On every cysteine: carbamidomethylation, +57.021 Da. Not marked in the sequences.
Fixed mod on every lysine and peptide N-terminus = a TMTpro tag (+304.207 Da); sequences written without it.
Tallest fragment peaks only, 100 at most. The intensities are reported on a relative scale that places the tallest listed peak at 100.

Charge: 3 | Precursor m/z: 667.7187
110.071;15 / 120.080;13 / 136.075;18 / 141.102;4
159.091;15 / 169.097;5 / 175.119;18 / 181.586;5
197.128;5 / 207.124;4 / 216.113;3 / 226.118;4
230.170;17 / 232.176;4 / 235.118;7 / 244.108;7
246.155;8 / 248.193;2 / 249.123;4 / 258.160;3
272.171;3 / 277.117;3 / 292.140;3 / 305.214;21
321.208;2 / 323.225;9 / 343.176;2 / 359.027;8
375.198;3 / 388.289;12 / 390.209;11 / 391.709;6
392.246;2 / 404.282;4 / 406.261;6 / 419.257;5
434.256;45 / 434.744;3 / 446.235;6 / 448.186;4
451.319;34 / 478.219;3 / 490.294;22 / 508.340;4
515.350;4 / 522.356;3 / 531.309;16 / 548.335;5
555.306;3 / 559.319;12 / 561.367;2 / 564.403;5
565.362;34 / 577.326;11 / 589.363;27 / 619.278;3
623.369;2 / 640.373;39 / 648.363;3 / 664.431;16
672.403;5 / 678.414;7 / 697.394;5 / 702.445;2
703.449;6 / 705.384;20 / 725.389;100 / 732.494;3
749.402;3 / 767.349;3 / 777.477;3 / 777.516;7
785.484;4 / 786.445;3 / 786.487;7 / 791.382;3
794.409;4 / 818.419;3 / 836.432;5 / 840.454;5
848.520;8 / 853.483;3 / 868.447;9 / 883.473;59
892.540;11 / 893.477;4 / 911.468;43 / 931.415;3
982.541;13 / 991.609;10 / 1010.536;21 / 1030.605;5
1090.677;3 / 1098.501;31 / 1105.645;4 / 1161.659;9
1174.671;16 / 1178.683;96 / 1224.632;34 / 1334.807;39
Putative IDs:
1. EPHGWVVDLVNK [99%]
PTMs: only the fixed ones | Chemical formula: C80[13C]14H147N19[15N]4O24 | Mass error: +0.1 ppm | Intensity explained: 48% | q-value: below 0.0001 | Protein's organism: Mus musculus | Measured neutral mass: 2000.134 Da | Stretches of unproven order: H3-G4
Fragment annotation: 110.071 immonium H; 159.091 immonium W; 292.140 PHG internal; 305.214 intact tag; 343.176 GWV internal; 406.261 a1; 434.256 b1; 451.319 y1; 478.219 PHGW internal; 531.309 b2; 548.335 y2-NH3; 555.306 b7++; 565.362 y2; 640.373 a3; 664.431 y3; 697.394 a4; 725.389 b4; 777.516 y4; 883.473 a5; 892.540 y5; 911.468 b5; 982.541 a6; 991.609 y6; 1010.536 b6; 1090.677 y7; 1224.632 b8
Probably co-isolated: NAVITVPAYFNDSQR (3+), giving 175.119 y1; 390.209 y3; 490.294 b2; 589.363 b3; 619.278 y5; 702.445 b4

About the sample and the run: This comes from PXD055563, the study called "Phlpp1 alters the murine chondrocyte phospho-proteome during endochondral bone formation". The sample material stems from Mus musculus. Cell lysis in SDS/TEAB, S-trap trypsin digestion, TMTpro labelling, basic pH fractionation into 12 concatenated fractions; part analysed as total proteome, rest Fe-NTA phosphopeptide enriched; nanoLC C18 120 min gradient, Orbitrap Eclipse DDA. Experimental condition: material: chondrocytes; extract: total protein (unenriched); fraction: 09. The digestion used trypsin.